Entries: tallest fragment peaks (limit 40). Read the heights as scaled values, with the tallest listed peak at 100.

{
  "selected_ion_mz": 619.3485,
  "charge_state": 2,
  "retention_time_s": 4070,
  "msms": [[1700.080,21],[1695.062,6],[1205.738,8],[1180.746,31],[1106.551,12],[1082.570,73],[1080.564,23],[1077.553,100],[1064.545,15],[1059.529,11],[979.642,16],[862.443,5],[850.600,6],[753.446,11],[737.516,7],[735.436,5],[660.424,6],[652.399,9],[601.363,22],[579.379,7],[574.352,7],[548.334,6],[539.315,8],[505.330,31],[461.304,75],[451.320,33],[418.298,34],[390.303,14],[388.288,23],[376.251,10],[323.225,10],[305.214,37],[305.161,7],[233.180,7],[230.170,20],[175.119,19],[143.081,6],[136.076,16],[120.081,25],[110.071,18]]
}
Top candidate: [TMTpro]-AYLTYFR
Conf.: 90%
Monoisotopic mass: 1236.6827 Da | Intensity explained: 19% | Bonds covered: 5 of 6 | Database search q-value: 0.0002 | Species: Rattus norvegicus
Fragment annotation: tag ion 305.214, imm. F 120.081, y1 175.119, imm. Y 136.076, b4 753.446, b1 376.251, b3 652.399, b2 539.315, y2-NH3 305.161, b4-H2O 735.436, y6 862.443

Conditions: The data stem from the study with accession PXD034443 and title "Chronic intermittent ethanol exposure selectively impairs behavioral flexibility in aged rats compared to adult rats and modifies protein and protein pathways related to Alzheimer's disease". Taxonomy: Rattus norvegicus. Sample conditions: material: hippocampus; time: young adult (8 weeks old at start); tmt mix: ethanol gavage and water gavage rats; fraction: 17. Proteolysis: trypsin. The peptides were measured on Q Exactive HF.